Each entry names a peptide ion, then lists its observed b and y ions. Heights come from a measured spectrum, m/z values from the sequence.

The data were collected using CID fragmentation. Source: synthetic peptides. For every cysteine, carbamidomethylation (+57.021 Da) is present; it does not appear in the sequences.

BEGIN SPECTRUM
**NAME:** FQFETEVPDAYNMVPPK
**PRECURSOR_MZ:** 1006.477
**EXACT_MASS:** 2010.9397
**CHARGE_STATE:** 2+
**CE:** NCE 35
peak_mz	relative abundance	Annotation
341.2183	150	y(3)
423.2027	21	b(3)
440.2867	10	y(4)
460.2390	9	y(8)^2+
552.2453	23	b(4)
566.2788	1	y(10)^2+
571.3272	6	y(5)
653.2930	16	b(5)
680.3343	1	y(12)^2+
685.3702	26	y(6)
782.3356	64	b(6)
848.4335	25	y(7)
881.4039	307	b(7)
919.4706	22	y(8)
932.9429	8	y(16)^2+
978.4567	21	b(8)
1034.4976	13	y(9)
1093.4836	7	b(9)
1131.5503	999	y(10)
1164.5208	14	b(10)
1230.6188	135	y(11)
1327.5841	17	b(11)
1359.6613	45	y(12)
1441.6271	4	b(12)
1460.7090	42	y(13)
1572.6675	18	b(13)
1589.7516	16	y(14)
1671.7360	221	b(14)
1736.8199	30	y(15)
1768.7887	3	b(15)
1865.8414	17	b(16)
END SPECTRUM

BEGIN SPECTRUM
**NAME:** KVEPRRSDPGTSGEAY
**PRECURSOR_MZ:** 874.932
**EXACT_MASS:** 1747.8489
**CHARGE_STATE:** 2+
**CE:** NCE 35
peak_mz	relative abundance	Annotation
253.1183	2	y(2)
357.2133	3	b(3)
382.1609	11	y(3)
439.1823	5	y(4)
484.7672	32	b(8)^2+
526.2144	4	y(5)
533.2936	5	b(9)^2+
561.8044	5	b(10)^2+
610.3671	19	b(5)
612.3282	54	b(11)^2+
627.2620	6	y(6)
648.3024	6	y(12)^2+
684.2835	14	y(7)
684.3549	14	b(13)^2+
696.8287	151	y(13)^2+
748.8762	131	b(14)^2+
761.3500	22	y(14)^2+
766.4683	74	b(6)
781.3363	999	y(8)
784.3948	82	b(15)^2+
853.5002	48	b(7)
896.3632	4	y(9)
968.5272	751	b(8)
983.3953	2	y(10)
1122.6014	1	b(10)
1139.4963	11	y(11)
1392.6503	5	y(13)
END SPECTRUM

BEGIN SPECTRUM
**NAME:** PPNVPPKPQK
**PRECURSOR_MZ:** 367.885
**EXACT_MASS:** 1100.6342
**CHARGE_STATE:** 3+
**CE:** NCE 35
peak_mz	relative abundance	Annotation
147.1128	75	y(1)
186.6157	45	y(3)^2+
195.1128	26	b(2)
275.1714	20	y(2)
299.1896	10	y(5)^2+
309.1557	64	b(3)
347.7159	235	y(6)^2+
372.2242	190	y(3)
397.2502	25	y(7)^2+
408.2242	739	b(4)
414.2423	20	b(8)^2+
454.2716	39	y(8)^2+
478.2716	89	b(9)^2+
500.3191	65	y(4)
502.7980	999	y(9)^2+
505.2769	124	b(5)
597.3719	222	y(5)
602.3297	24	b(6)
694.4246	216	y(6)
730.4246	22	b(7)
793.4930	30	y(7)
827.4774	1	b(8)
907.5359	4	y(8)
END SPECTRUM

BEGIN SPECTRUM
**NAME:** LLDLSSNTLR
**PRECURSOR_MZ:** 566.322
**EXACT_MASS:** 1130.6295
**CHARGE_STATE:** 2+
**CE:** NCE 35
peak_mz	relative abundance	Annotation
175.1190	25	y(1)
227.1754	212	b(2)
288.2030	40	y(2)
295.6665	4	y(5)^2+
339.1825	1	y(6)^2+
342.2024	384	b(3)
389.2507	51	y(3)
395.7245	3	y(7)^2+
453.2380	28	y(8)^2+
455.2864	191	b(4)
503.2936	90	y(4)
509.7800	39	y(9)^2+
542.3184	145	b(5)
590.3256	350	y(5)
629.3505	30	b(6)
677.3577	743	y(6)
743.3934	20	b(7)
790.4418	220	y(7)
844.4411	24	b(8)
905.4687	999	y(8)
957.5251	40	b(9)
1018.5527	28	y(9)
END SPECTRUM

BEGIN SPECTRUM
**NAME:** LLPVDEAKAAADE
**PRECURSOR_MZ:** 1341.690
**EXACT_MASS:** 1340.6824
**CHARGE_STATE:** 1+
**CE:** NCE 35
peak_mz	relative abundance	Annotation
423.2966	24	b(4)
476.1987	4	y(5)
538.3235	9	b(5)
604.2937	120	y(6)
667.3661	42	b(6)
675.3308	140	y(7)
738.4033	148	b(7)
804.3734	132	y(8)
866.4982	132	b(8)
919.4003	448	y(9)
937.5353	727	b(9)
1008.5724	870	b(10)
1018.4688	14	y(10)
1079.6095	653	b(11)
1115.5215	876	y(11)
1194.6365	999	b(12)
1228.6056	14	y(12)
END SPECTRUM

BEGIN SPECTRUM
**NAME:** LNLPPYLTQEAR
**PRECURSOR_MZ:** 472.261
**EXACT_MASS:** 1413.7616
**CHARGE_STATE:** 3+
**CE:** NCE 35
peak_mz	relative abundance	Annotation
175.1190	134	y(1)
188.1030	2	y(3)^2+
228.1343	569	b(2)
246.1561	113	y(2)
252.1323	1	y(4)^2+
302.6561	17	y(5)^2+
341.2183	999	b(3)
359.1981	115	y(6)^2+
375.1987	71	y(3)
438.2711	53	b(4)
489.2562	69	y(8)^2+
503.2572	12	y(4)
535.3239	42	b(5)
537.7825	479	y(9)^2+
594.3246	829	y(10)^2+
604.3049	41	y(5)
698.3872	62	b(6)
811.4713	20	b(7)
880.4523	7	y(7)
END SPECTRUM

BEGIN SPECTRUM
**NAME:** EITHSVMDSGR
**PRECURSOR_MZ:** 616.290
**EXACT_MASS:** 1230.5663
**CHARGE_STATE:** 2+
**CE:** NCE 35
peak_mz	relative abundance	Annotation
175.1190	11	y(1)
232.1404	14	y(2)
243.1339	17	b(2)
283.1236	3	y(5)^2+
319.1725	609	y(3)
334.1741	5	b(6)^2+
344.1816	9	b(3)
376.1738	1	y(7)^2+
399.6944	5	b(7)^2+
434.1994	138	y(4)
444.7032	486	y(8)^2+
481.2405	118	b(4)
495.2271	755	y(9)^2+
529.2346	21	b(10)^2+
551.7691	110	y(10)^2+
565.2399	440	y(5)
568.2725	136	b(5)
664.3083	415	y(6)
667.3409	69	b(6)
751.3403	999	y(7)
798.3815	52	b(7)
888.3992	236	y(8)
913.4084	376	b(8)
989.4469	199	y(9)
1000.4404	11	b(9)
1057.4619	10	b(10)
1102.5310	2	y(10)
END SPECTRUM

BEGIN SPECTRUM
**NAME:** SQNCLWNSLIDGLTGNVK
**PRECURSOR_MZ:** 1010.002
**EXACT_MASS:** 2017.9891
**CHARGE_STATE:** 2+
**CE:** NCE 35
peak_mz	relative abundance	Annotation
330.1408	18	b(3)
360.2242	26	y(3)
417.2456	162	y(4)
490.1714	55	b(4)
515.3006	6	y(10)^2+
518.2933	403	y(5)
603.2555	105	b(5)
615.8381	7	y(12)^2+
631.3774	58	y(6)
688.3988	593	y(7)
708.8777	8	y(13)^2+
765.4197	11	y(14)^2+
789.3348	170	b(6)
803.4258	999	y(8)
845.4351	24	y(15)^2+
902.4565	189	y(16)^2+
903.3777	158	b(7)
916.5098	609	y(9)
966.4858	54	y(17)^2+
990.4098	78	b(8)
1029.5939	343	y(10)
1103.4939	113	b(9)
1116.6259	609	y(11)
1216.5779	220	b(10)
1230.6688	942	y(12)
1331.6049	251	b(11)
1388.6263	31	b(12)
1416.7482	714	y(13)
1501.7104	165	b(13)
1529.8323	167	y(14)
1602.7581	87	b(14)
1659.7795	13	b(15)
1689.8629	80	y(15)
1773.8225	49	b(16)
1803.9058	33	y(16)
1872.8909	40	b(17)
END SPECTRUM

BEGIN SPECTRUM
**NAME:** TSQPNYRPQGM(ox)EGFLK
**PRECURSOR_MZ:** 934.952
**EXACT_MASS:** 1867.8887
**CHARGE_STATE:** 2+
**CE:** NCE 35
peak_mz	relative abundance	Annotation
317.1456	11	b(3)
407.2653	24	y(3)
414.1983	8	b(4)
463.2260	9	y(8)^2+
464.2867	275	y(4)
528.2413	18	b(5)
536.7621	17	b(9)^2+
565.2729	9	b(10)^2+
593.3293	88	y(5)
671.3347	99	y(11)^2+
691.3046	74	b(6)
728.3561	50	y(12)^2+
740.3647	32	y(6)
776.8824	999	y(13)^2+
797.3862	107	y(7)
805.3568	262	b(14)^2+
840.9117	183	y(14)^2+
847.4057	508	b(7)
861.8989	320	b(15)^2+
884.4278	100	y(15)^2+
944.4584	5	b(8)
1022.4976	310	y(9)
1072.5171	228	b(9)
1129.5385	45	b(10)
1178.5986	100	y(10)
1276.5739	87	b(11)
1341.6620	183	y(11)
1405.6165	242	b(12)
1455.7050	18	y(12)
1462.6379	63	b(13)
1552.7577	213	y(13)
1609.7064	209	b(14)
1722.7904	79	b(15)
END SPECTRUM

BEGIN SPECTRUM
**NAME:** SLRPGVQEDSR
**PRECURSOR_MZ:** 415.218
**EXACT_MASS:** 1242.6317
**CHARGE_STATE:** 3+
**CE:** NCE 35
peak_mz	relative abundance	Annotation
131.5791	1	y(2)^2+
175.1190	24	y(1)
179.1159	1	b(3)^2+
189.0926	2	y(3)^2+
201.1234	90	b(2)
253.6139	29	y(4)^2+
256.1530	5	b(5)^2+
262.1510	186	y(2)
305.6872	188	b(6)^2+
317.6432	242	y(5)^2+
357.2245	162	b(3)
367.1774	18	y(6)^2+
369.7165	999	b(7)^2+
377.1779	214	y(3)
395.6881	9	y(7)^2+
434.2378	295	b(8)^2+
444.2145	139	y(8)^2+
454.2773	7	b(4)
491.7513	66	b(9)^2+
506.2205	557	y(4)
511.2987	71	b(5)
522.2651	450	y(9)^2+
535.2673	8	b(10)^2+
578.8071	31	y(10)^2+
610.3671	314	b(6)
634.2791	148	y(5)
733.3475	1	y(6)
738.4257	33	b(7)
790.3690	3	y(7)
867.4683	1	b(8)
887.4218	1	y(8)
END SPECTRUM

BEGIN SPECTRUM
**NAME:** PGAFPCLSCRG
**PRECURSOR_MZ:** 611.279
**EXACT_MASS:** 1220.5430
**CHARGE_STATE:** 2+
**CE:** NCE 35
peak_mz	relative abundance	Annotation
226.1186	179	b(3)
232.1404	5	y(2)
373.1870	201	b(4)
392.1711	21	y(3)
425.1889	90	y(7)^2+
470.2398	40	b(5)
479.2031	96	y(4)
498.7231	109	y(8)^2+
534.2417	31	y(9)^2+
562.7524	28	y(10)^2+
573.7628	70	b(10)^2+
592.2872	101	y(5)
630.2704	14	b(6)
743.3545	50	b(7)
752.3178	51	y(6)
830.3865	17	b(8)
849.3705	999	y(7)
990.4172	9	b(9)
996.4390	82	y(8)
1067.4761	44	y(9)
1124.4976	39	y(10)
END SPECTRUM